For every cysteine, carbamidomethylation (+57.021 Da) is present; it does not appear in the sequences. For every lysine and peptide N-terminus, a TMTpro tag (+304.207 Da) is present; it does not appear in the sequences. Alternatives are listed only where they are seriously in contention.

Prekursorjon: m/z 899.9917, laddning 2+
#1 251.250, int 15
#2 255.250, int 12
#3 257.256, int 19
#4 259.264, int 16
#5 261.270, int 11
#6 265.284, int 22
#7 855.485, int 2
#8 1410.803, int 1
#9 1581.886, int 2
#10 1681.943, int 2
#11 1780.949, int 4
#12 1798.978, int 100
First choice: GLSKEEASGGGQA 90%
Mods: only the fixed ones
Elemental formula: C63[13C]14H129N17[15N]4O27
Monoisotopic mass: 1797.9718 Da
Mass error: -1.6 ppm
Explained intensity: 51%
Cleavages seen: 3 of 12
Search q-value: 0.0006
From protein: FXYD domain-containing ion transport regulator (LOC103162417, A0A8C2MQ19)
Location: 193-205
Organism: Cricetulus griseus
Residues whose order the peaks leave open: G1-S8
What each peak is:
#1 251.250, int 15 <none>
#2 255.250, int 12 <none>
#3 257.256, int 19 <none>
#4 259.264, int 16 <none>
#5 261.270, int 11 <none>
#6 265.284, int 22 <none>
#7 855.485, int 2 <b12++>
#8 1410.803, int 1 <b8>
#9 1581.886, int 2 <b11>
#10 1681.943, int 2 <none>
#11 1780.949, int 4 <none>
#12 1798.978, int 100 <parent>

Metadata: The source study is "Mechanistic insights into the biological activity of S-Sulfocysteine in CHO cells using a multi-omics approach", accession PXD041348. Organism of origin: Cricetulus griseus. The sample: run type: fraction series; strain: CHO-K1 GS; material: cells; extract: tryptic peptides, high pH reversed-phase fraction; fraction: fraction 2. Proteolysis: trypsin. Mass spectrometer: timsTOF Pro.